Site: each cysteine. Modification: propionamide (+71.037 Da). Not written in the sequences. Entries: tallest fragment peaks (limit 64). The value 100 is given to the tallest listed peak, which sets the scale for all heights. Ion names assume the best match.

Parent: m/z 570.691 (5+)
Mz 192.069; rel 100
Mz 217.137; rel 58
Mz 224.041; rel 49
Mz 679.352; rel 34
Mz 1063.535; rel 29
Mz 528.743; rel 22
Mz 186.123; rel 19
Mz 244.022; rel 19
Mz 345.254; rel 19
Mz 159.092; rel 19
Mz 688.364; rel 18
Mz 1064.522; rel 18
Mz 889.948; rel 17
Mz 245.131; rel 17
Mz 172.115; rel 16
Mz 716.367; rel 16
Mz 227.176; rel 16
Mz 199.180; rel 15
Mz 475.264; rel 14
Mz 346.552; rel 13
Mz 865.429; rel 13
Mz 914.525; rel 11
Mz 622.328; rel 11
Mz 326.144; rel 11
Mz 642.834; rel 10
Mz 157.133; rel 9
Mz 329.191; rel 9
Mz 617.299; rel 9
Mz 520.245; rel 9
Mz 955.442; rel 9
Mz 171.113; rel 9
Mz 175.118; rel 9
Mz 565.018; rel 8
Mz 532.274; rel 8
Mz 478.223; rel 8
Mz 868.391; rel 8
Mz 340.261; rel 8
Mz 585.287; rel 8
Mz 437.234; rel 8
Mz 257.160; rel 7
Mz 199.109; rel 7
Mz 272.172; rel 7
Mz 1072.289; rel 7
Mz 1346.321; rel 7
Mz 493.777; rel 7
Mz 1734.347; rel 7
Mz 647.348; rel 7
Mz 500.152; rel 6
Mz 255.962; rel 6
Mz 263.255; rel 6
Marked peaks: 528.74 (y9 2+) | 159.09 (imm W) | 326.14 (b3) | 642.83 (b12 2+) | 329.19 (y3) | 617.30 (b6) | 520.25 (b5) | 955.44 (y8) | 175.12 (y1) | 478.22 (y8 2+) | 868.39 (y7) | 585.29 (y10 2+) | 272.17 (y2)
Likeliest peptide: STHPPPLPAKEEPVEALTSSWEHGPR
Confidence: 90%
Modifications: none | Chemical formula: C127H193N35O40 | Explained intensity: 18% | Cleavages seen: 11 of 25 | From protein: Latent-transforming growth factor beta-binding protein 1 (Ltbp1, Q8CG19) | Species: Mus musculus
Likely also present: MLAGKPPVEGHVPTWGFNSVR [z=4] - 245.13 (b2) | 475.26 (y4) | 622.33 (y5) | 679.35 (y6) | 865.43 (y7) | 1063.54 (y9)

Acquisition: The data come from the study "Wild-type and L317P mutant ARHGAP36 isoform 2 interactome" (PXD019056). This sample is of Mus musculus origin. Cleaved with trypsin.